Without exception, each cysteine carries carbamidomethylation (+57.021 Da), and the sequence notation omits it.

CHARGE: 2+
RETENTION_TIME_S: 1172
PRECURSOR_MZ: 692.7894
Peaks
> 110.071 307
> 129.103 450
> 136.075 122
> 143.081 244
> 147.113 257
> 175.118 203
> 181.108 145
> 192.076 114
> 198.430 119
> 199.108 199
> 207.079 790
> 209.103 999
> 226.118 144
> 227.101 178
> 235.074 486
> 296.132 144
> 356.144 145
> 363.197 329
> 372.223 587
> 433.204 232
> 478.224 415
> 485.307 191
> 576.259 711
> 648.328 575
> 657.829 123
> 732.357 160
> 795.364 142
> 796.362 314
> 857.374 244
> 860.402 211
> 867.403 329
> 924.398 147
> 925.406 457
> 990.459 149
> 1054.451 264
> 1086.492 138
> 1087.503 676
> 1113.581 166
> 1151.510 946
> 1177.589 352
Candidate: M[+15.9949]SPEEM[+15.9949]GIDTSR [99%]
PTMs: oxidation on M1 and oxidation on M6; Formula: C53H89N15O24S2; Calculated mass: 1383.5646 Da; Precursor mass error: -0.3 ppm; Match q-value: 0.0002
Identified fragments: y1 175.118; y3 363.197; y4 478.224; y6 648.328; y7 795.364; y8 924.398; b2 235.074; a2 207.079; internal PEE 356.144

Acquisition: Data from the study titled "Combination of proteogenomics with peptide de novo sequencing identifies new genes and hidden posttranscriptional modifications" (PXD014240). Source organism: Sordaria macrospora. Conditions of this sample: strain: R19027 (wild type); genotype: wild type; genome: PRJNA391581; material: mycelium; time: 7 days; medium: BMM liquid medium; method: trypsin digestion, pH 8. Enzyme used for proteolysis: trypsin.